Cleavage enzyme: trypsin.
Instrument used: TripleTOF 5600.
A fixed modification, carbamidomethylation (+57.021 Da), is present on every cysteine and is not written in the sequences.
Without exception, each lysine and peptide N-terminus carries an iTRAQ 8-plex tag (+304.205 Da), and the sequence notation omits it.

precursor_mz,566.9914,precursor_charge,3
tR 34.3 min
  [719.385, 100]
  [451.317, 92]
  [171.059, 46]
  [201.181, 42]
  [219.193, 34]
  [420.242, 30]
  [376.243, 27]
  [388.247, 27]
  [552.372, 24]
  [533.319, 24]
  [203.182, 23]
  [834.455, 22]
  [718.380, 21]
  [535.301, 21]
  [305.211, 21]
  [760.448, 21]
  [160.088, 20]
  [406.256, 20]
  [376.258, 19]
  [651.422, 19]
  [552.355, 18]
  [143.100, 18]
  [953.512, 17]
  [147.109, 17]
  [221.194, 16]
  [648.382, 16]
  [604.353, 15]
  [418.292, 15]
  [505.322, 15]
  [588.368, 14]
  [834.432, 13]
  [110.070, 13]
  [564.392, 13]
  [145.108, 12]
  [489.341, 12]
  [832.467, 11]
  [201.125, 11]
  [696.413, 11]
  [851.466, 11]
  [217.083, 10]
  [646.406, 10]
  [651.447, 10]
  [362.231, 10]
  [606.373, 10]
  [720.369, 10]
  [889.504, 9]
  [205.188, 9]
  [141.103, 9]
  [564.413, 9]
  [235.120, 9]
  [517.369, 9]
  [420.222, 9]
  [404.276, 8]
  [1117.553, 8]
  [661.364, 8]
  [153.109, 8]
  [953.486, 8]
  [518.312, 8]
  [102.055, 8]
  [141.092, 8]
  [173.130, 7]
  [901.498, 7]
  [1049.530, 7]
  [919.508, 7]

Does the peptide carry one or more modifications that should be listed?
Negative.

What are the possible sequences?
ALDDISESIK (near certain)

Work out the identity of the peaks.
* 719.385 = b4
* 451.317 = y1
* 376.243 = b1
* 305.211 = intact tag
* 651.422 = y3
* 604.353 = b3
* 564.392 = y2
* 489.341 = b2
* 832.467 = b5
* 1117.553 = b8-H2O
* 102.055 = immonium E
* 901.498 = b6-H2O
* 919.508 = b6

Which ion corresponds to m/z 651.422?
Identity of m/z 651.422: y3 - the last 3 residues (SIK), charge 1+.

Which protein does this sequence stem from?
Oligoribonuclease, mitochondrial (Rexo2, Q9D8S4), residues 196 to 205.